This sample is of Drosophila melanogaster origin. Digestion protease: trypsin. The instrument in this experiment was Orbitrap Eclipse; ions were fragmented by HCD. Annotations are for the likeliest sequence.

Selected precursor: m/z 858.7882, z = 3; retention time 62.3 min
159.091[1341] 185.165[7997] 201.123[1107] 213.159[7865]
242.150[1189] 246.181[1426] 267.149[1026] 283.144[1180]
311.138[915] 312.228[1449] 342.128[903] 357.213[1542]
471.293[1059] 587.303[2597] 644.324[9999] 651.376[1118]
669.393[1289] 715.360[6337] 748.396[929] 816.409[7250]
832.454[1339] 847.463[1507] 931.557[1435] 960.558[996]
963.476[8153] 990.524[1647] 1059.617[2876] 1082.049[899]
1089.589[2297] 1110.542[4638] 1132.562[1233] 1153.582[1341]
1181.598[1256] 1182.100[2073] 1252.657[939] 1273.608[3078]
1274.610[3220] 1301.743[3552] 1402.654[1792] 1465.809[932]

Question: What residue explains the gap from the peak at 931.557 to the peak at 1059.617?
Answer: Taking the difference yields 128.060, in agreement with glutamine (Q), residue mass 128.059.

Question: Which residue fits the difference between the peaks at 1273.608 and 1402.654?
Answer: The peaks are 129.046 apart, matching glutamate (E) with residue mass 129.043.

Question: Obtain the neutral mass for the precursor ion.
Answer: Applying (m/z − 1.00728) × 3 yields 2573.343 Da.

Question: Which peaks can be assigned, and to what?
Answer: y_2 +VK at 246.181, y_5 +PDE at 587.303, y_6 +G at 644.324, y_7 +A at 715.360, y_8 +T at 816.409, y_9 +F at 963.476, y_10 +F at 1110.542, y_11 +Y at 1273.608, y_12 +E at 1402.654, y_21^2 at 1181.598, b_2 +IV at 213.159, b_3 +V at 312.228, b_9 at 931.557, b_10 +Q at 1059.617, b_12 +LE at 1301.743, b_12^2 at 651.376, y_3-18 at 357.213, a_2 at 185.165, internal VT at 201.123, internal LQ at 242.150, internal YF-28 at 283.144, internal YF at 311.138, internal PDE at 342.128, y_21^2 13C at 1182.100, y_11 13C at 1274.610

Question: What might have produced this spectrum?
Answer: IVVTGYKGLQLEYFFTAGPDEVK
Confidence: confident